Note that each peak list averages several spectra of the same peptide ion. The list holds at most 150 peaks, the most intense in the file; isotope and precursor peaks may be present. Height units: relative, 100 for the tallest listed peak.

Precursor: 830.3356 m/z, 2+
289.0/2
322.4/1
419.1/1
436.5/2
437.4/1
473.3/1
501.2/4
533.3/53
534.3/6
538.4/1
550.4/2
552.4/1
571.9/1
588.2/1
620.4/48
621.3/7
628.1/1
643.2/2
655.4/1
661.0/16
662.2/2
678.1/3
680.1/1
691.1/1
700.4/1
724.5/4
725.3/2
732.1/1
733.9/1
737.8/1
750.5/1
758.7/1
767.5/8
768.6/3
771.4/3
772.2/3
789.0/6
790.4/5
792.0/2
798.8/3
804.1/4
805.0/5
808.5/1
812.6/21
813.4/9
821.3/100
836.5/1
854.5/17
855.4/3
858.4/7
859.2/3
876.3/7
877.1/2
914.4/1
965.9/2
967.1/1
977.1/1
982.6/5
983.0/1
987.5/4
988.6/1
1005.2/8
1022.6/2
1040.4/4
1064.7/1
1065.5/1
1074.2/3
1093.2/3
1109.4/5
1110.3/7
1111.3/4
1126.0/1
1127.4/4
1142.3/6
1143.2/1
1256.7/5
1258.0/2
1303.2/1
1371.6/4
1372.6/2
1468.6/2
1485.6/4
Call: QC[+57.0215]DNC[+57.0215]QSFSPNFR 0.99
Elemental formula: C67H98N22O24S2
Bonds covered: 8 of 12
Species: Schizosaccharomyces pombe
Residues whose order the peaks leave open: Q1-C2, N4-C5, P10-F12
Ions assigned: 533.3 [y4], 620.4 [y5], 767.5 [y6], 854.5 [y7], 982.6 [y8], 1256.7 [y10], 1371.6 [y11], 1040.4 [b8], 1127.4 [b9], 1485.6 [b12], 501.2 [b4-NH3], 876.3 [b7-NH3], 1109.4 [b9-H2O], 821.3 [prec-H2O++], 534.3 [y4 isotope], 621.3 [y5 isotope], 768.6 [y6 isotope], 855.4 [y7 isotope], 1372.6 [y11 isotope]

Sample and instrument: Source species: Schizosaccharomyces pombe. Which fragmentation method? CID. Fragments were measured at unit resolution, so match them within 0.5 m/z.